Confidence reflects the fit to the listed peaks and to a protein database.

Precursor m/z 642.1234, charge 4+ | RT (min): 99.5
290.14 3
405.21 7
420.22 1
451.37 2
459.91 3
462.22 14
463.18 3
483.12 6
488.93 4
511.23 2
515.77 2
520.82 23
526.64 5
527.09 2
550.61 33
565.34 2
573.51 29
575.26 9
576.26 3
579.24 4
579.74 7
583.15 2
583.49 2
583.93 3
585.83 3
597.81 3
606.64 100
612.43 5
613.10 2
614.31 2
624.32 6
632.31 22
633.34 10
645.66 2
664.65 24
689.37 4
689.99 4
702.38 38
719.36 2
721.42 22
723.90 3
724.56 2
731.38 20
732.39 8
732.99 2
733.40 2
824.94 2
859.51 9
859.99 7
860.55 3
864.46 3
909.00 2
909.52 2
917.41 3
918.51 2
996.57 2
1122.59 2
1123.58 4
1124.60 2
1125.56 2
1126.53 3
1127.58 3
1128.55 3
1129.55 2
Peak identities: 290.14 is y2 +DR; 405.21 is y3 +D; 462.22 is y4 +G; 575.26 is y5 +I; 632.31 is y6 +G; 731.38 is y7 +V; 917.41 is y9 +SV; 583.49 is b5(2+); 614.31 is y6-H2O; 859.51 is b11-H2O(2+); 463.18 is y4 isotope; 576.26 is y5 isotope; 633.34 is y6 isotope; 732.39 is y7 isotope; 918.51 is y9 isotope
Leading candidate: [TMTpro]-EK[TMTpro]EAVLVSLASVVGIGDDR (secure)
Modified residues: a TMTpro tag on the N-terminus and a TMTpro tag on K2
Molecular formula: C100[13C]14H195N25[15N]4O36
Matched intensity: 23%
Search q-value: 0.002
Protein: GPP34 family phosphoprotein (KY5_7595c, A0A291QMC8)
Position in protein: 134-152
Observed mass: 2564.464 Da
Residues the ladder does not order: E1-V5, L6-A10, S11-V12, D18-R19

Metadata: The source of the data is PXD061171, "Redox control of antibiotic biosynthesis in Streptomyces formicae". The sample is from Streptomyces formicae. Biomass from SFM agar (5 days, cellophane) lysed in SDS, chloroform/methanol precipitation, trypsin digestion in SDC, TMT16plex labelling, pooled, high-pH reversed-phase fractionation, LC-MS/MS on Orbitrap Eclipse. Conditions of this sample: material: whole-cell biomass; medium: SFM agar; time: 5 days growth. Protein cleavage by trypsin. Instrument: Orbitrap Eclipse (fragmentation by CID). Fragment m/z values are accurate only to about 0.5.